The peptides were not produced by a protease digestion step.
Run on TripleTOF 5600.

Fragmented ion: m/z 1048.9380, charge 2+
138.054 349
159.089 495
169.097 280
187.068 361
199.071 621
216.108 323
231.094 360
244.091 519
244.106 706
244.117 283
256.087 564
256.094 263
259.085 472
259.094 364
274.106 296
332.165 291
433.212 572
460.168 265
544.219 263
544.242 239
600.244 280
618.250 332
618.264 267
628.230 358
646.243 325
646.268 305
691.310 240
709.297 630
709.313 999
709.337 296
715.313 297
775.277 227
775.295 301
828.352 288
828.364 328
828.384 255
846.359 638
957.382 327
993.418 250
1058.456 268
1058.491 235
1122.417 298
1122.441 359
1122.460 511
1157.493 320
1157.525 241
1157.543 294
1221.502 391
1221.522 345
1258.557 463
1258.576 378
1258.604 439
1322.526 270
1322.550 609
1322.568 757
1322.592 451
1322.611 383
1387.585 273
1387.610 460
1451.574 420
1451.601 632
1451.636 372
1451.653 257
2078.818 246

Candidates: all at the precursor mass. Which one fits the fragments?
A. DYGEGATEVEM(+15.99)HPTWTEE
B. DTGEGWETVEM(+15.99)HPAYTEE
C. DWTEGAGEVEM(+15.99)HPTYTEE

B fits best.

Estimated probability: 0.99
Peak identities:
* 846.359 = y7+
* 1451.601 = y12+
* 709.297 = y6+
* 199.071 = b2-H2O+
* 1322.550 = y11+
* 433.212 = PAYT internal
* 244.091 = GEG internal
* 159.089 = imm W
* 1258.557 = y11-CH4SO+
* 1387.610 = y12-CH4SO+
* 1221.502 = y10+
* 259.094 = y2-H2O+
* 1122.441 = y9+
* 628.230 = b6-H2O+
* 618.250 = a6+
* 957.382 = b9-H2O+
* 646.243 = b6+
* 775.295 = b7+
* 274.106 = b3+
* 332.165 = PAY internal
* 828.352 = y7-H2O+
* 1058.456 = y9-CH4SO+
* 460.168 = b5+
* 256.094 = b3-H2O+
* 993.418 = y8+
* 1157.525 = y10-CH4SO+
* 691.310 = y6-H2O+